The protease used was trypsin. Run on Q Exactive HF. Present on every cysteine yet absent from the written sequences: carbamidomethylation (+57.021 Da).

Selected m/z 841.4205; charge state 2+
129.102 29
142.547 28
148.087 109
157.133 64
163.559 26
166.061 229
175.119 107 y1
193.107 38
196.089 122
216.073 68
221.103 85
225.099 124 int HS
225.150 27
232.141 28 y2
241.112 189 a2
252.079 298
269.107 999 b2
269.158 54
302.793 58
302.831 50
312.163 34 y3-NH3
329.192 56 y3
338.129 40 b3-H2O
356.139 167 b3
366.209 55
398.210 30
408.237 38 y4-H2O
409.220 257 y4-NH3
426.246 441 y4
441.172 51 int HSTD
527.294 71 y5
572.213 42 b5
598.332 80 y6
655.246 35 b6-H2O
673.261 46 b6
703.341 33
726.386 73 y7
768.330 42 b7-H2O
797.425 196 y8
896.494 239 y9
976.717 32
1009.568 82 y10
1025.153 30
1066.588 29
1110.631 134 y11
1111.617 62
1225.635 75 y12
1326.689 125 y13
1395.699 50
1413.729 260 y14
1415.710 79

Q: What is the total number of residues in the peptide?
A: 16 residues.

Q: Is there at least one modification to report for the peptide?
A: Negative.

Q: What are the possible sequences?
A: MHSTDTIVAQATPPGR [high, 99%]

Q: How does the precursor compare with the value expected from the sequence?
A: Referenced to the computed m/z of 841.4200, the error is +0.6 ppm.